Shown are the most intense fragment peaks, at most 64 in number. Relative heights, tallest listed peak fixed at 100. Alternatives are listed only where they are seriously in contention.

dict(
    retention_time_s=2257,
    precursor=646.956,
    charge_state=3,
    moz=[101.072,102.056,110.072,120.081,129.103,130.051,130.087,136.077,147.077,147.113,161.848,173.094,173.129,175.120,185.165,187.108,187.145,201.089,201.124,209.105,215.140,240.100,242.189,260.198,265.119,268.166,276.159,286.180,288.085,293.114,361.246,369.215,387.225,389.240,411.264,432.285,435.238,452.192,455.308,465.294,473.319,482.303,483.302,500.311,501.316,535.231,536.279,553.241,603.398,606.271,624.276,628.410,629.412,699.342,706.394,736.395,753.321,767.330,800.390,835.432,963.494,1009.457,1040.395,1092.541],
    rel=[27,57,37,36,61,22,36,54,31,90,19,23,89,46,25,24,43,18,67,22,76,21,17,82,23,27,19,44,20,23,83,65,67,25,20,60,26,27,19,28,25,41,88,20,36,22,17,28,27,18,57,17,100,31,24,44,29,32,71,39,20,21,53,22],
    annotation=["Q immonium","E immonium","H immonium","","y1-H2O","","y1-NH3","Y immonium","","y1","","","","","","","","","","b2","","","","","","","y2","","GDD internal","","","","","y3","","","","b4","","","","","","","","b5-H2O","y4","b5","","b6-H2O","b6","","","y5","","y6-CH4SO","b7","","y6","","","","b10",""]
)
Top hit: HAQDTAEGDDVTYM(ox)LEK 99%
Modified residues: oxidation on M14 | Intensity explained: 34% | Cleavages seen: 12 of 16 | Protein match: CTTNBP2 N-terminal-like protein (CTTNBP2NL, Q9P2B4) | Precursor neutral mass: 1937.846 Da | Order taken from the database: H1-A2, Q3-D4, G8-D10

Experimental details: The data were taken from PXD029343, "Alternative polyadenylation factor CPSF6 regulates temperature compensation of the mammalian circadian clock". Taxonomy: Homo sapiens. Sample details: strain: U-2 OS; material: cells. Enzyme: trypsin. Mass spectrometer Q Exactive HF, fragmentation HCD.